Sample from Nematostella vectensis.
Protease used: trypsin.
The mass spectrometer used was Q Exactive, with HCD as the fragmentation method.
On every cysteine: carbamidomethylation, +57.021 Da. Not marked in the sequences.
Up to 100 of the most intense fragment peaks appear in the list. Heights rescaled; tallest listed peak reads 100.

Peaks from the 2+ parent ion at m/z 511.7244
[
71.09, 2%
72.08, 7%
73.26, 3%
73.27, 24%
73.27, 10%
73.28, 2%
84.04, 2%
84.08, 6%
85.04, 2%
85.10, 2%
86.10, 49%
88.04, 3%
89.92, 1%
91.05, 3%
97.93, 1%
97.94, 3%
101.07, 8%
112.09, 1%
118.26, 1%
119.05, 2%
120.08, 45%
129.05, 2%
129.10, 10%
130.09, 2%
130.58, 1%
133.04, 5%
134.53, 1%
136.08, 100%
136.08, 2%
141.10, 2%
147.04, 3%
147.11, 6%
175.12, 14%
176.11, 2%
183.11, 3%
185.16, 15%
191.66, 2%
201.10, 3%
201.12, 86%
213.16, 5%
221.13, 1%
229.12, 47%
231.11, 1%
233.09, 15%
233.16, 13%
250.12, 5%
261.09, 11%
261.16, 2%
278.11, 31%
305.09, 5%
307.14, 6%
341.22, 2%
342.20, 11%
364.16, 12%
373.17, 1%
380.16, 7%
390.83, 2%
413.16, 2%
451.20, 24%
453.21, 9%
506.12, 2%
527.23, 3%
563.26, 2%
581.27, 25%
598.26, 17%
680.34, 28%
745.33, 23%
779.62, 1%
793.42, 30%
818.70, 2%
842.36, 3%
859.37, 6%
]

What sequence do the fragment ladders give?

For precursor m/z 511.7244 and charge 2+: neutral mass 1021.434 Da.

y ladder (C-terminus first), start = water + proton (19.018):
y1 147.11: +128.09 = K
y2 307.14: +160.03 = C(+57.02)
y3 364.16: +57.02 = G
y4 451.20: +87.04 = S
y5 598.26: +147.06 = F
y6 745.33: +147.07 = F
y7 859.37: +114.04 = N
Beyond the last y ion, up to the whole peptide (MH+): 163.07 = Y

Peptide match YNFFSGCK; calc. mass 1021.433 Da.

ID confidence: very strong
What each peak is: Imm-K-NH3 (84.08), Imm-F (120.08), y1-H2O (129.10), y1-NH3 (130.09), Imm-C(cam) (133.04), Imm-Y (136.08), y1 (147.11), a2 (250.12), b2-NH3 (261.09), b2 (278.11), internal SGC (305.09), y2 (307.14), y3 (364.16), y6(2+) (373.17), y4 (451.20), y5 (598.26), y6 (745.33), y7 (859.37)